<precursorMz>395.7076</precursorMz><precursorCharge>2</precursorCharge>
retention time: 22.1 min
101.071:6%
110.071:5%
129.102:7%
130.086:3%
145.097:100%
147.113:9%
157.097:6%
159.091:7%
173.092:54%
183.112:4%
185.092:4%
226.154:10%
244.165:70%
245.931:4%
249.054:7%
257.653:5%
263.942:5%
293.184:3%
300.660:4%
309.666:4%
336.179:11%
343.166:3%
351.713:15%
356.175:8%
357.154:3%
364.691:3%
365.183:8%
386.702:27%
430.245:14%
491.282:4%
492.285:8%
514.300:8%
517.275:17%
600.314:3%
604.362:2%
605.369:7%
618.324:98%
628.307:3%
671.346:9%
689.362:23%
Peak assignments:
y1-18	129.102
y1-17	130.086
a2	145.097
y1	147.113
imm(W)	159.091
b2	173.092
y2-18	226.154
y2	244.165
y5-18^2	300.660
y5^2	309.666
y6-18^2	336.179
prec-18^2	386.702
y3	430.245
y4	517.275
y5-18	600.314
y5	618.324
y6-18	671.346
y6	689.362
ID: TATSWPK
Est. probability: 99%
Mods: none
Precursor mass error: -1.8 ppm
Matched intensity: 79%
Observed mass: 789.401 Da
Order taken from the database: none

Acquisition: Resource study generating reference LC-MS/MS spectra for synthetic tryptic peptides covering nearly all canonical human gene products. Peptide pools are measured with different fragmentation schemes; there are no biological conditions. Recorded for this sample: run type: standard. How were the ions fragmented? By HCD. Source: synthetic peptides.